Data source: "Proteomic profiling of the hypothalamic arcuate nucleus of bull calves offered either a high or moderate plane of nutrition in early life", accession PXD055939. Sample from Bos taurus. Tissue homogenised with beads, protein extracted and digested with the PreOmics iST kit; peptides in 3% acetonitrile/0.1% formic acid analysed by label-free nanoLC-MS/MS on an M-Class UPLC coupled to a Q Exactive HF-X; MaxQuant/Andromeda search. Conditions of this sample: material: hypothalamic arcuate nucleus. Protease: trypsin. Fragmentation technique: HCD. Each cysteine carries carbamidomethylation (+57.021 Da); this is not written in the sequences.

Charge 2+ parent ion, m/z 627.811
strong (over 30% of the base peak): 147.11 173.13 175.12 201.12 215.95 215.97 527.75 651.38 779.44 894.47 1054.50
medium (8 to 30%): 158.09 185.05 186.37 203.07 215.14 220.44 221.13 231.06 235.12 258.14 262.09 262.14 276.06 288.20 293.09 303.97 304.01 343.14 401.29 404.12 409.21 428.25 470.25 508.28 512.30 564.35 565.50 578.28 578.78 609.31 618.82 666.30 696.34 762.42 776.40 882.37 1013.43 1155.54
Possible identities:
1. VTCDQSYLLR 99%
Calculated mass: 1253.6074 Da
Explained intensity: 54%
Bond coverage: 9 of 9
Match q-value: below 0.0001
Taxon: Bos taurus
Order taken from the database: none
Matched peaks:
158.09 → y1-NH3
173.13 → a2
175.12 → y1
201.12 → b2
262.09 → TC internal
276.06 → CD internal
288.20 → y2
343.14 → b3-H2O
401.29 → y3
404.12 → CDQ internal
527.75 → y8 2+
564.35 → y4
578.28 → y9 2+
578.78 → y9 2+ M+1
651.38 → y5
762.42 → y6-NH3
779.44 → y6
894.47 → y7
1054.50 → y8
1155.54 → y9